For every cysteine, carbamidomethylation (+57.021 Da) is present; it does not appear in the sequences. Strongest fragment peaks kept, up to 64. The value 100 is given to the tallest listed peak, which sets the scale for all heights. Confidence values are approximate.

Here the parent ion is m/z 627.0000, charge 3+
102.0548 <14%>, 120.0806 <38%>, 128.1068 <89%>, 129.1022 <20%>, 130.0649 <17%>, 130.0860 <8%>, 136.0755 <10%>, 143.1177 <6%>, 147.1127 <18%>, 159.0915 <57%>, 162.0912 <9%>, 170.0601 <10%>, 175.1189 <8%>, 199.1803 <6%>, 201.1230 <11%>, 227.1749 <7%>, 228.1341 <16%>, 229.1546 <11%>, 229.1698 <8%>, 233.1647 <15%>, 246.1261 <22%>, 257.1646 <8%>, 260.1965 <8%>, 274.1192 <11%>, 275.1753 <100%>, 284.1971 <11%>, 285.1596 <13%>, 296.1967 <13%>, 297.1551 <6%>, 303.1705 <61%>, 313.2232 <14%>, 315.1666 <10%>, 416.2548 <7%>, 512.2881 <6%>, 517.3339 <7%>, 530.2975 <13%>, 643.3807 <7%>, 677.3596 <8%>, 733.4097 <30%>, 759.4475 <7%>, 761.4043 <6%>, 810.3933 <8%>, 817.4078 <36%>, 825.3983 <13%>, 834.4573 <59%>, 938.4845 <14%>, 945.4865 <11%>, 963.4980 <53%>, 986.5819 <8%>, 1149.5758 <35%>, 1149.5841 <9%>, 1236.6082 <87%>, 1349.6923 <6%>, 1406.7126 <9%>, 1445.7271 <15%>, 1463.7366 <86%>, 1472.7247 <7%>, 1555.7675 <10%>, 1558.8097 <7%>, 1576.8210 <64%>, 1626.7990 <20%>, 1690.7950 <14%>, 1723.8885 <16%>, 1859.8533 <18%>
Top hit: [Acetyl]-LFIGGISWETSEEKLK - 0.80
Neutral mass: 1877.978 Da
Peak assignments:
102.0548 <14%> imm. E, 120.0806 <38%> imm. F, 128.1068 <89%> a1, 129.1022 <20%> y1-H2O, 130.0649 <17%> unknown, 130.0860 <8%> y1-NH3, 136.0755 <10%> unknown, 143.1177 <6%> unknown, 147.1127 <18%> y1, 159.0915 <57%> imm. W, 162.0912 <9%> unknown, 170.0601 <10%> unknown, 175.1189 <8%> unknown, 199.1803 <6%> unknown, 201.1230 <11%> IS internal, 227.1749 <7%> unknown, 228.1341 <16%> IGG internal, 229.1546 <11%> unknown, 229.1698 <8%> unknown, 233.1647 <15%> unknown, 246.1261 <22%> unknown, 257.1646 <8%> unknown, 260.1965 <8%> y2, 274.1192 <11%> SW internal, 275.1753 <100%> a2, 284.1971 <11%> unknown, 285.1596 <13%> b2-H2O, 296.1967 <13%> unknown, 297.1551 <6%> unknown, 303.1705 <61%> b2, 313.2232 <14%> unknown, 315.1666 <10%> GGIS internal, 416.2548 <7%> b3, 512.2881 <6%> b5-H2O, 517.3339 <7%> y4, 530.2975 <13%> b5, 643.3807 <7%> b6, 677.3596 <8%> unknown, 733.4097 <30%> y6, 759.4475 <7%> unknown, 761.4043 <6%> unknown, 810.3933 <8%> b14++, 817.4078 <36%> unknown, 825.3983 <13%> unknown, 834.4573 <59%> y7, 938.4845 <14%> unknown, 945.4865 <11%> y8-H2O, 963.4980 <53%> y8, 986.5819 <8%> unknown, 1149.5758 <35%> y9, 1149.5841 <9%> unknown, 1236.6082 <87%> y10, 1349.6923 <6%> y11, 1406.7126 <9%> y12, 1445.7271 <15%> y13-H2O, 1463.7366 <86%> y13, 1472.7247 <7%> unknown, 1555.7675 <10%> unknown, 1558.8097 <7%> y14-H2O, 1576.8210 <64%> y14, 1626.7990 <20%> unknown, 1690.7950 <14%> unknown, 1723.8885 <16%> y15, 1859.8533 <18%> unknown

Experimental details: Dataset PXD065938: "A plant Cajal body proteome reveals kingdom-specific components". Sampled organism(s): Nicotiana benthamiana. Proteolytic enzyme: trypsin. Fragment m/z values are singly charged equivalents where a charge could be assigned, and as recorded otherwise.